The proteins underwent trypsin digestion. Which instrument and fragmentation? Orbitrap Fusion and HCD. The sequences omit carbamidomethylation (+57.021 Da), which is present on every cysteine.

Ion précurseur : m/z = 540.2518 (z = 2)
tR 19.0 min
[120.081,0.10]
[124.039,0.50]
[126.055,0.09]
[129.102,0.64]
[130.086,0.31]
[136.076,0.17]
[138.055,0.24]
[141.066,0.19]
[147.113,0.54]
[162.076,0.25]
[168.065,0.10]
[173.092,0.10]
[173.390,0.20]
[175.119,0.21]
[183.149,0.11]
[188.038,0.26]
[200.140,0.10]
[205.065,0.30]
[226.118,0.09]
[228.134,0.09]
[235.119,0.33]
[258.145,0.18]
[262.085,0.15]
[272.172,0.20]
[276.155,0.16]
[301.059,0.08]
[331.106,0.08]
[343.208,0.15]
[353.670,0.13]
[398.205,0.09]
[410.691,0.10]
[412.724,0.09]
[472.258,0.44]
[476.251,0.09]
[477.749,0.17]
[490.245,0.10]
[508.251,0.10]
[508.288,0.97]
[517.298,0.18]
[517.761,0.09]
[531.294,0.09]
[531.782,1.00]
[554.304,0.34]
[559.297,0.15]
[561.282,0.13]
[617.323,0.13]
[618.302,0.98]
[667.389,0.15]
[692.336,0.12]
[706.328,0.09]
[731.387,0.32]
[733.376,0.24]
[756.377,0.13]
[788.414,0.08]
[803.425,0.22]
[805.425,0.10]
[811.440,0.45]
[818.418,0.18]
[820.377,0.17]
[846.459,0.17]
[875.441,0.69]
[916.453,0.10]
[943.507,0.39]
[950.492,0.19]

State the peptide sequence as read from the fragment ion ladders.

Precursor record: m/z 540.2518 | charge 2+ | neutral mass 1078.489 Da.

y ladder, starting at 19.018 for water plus a proton, read from the C-terminus:
y1 175.119: +156.101 = R
y2 272.172: +97.053 = P
y3 343.208: +71.036 = A
y4 490.245: +147.037 = M(+15.99)
y5 561.282: +71.037 = A
y6 618.302: +57.020 = G
y7 731.387: +113.085 = L/I
y8 818.418: +87.031 = S
y9 875.441: +57.023 = G
From the final y ion to the whole peptide (MH+): 204.06 = tentatively G + M(+15.99), order unknown

b series, read from the N-terminus, beginning at a proton (1.007):
b2 205.065: +204.058 = tentatively G + M(+15.99), order unknown
b3 262.085: +57.020 = G

From these steps alone: [204.058 Da]GSLGAM[+15.9949]APR. L stands for leucine or isoleucine, which have the same mass.

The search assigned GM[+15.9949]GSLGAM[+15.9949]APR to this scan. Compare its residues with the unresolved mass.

The gap of 204.058 is GM[+15.9949], calculated 204.057.
Whole peptide: calculated 1078.490 Da, measured 1078.489.

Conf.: 99%
Assignments: b2-CH4SO 141.066, y1 175.119, b2 205.065, internal-GSL 258.145, b3 262.085, y2 272.172, b4-H2O 331.106, y3 343.208, b5-CH4SO 398.205, y4 490.245, prec-CH4SO++ 508.251, y6-CH4SO 554.304, y5 561.282, y6 618.302, y7-CH4SO 667.389, y7 731.387, y9-CH4SO 811.440, y8 818.418, y9 875.441
Further peaks fit a co-eluting peptide: HPLTDAGIEK [z=2] - y1 147.113, b2 235.119, y2 276.155, y5 517.298, b7 692.336, y7 733.376, b8 805.425, y8 846.459, y9 943.507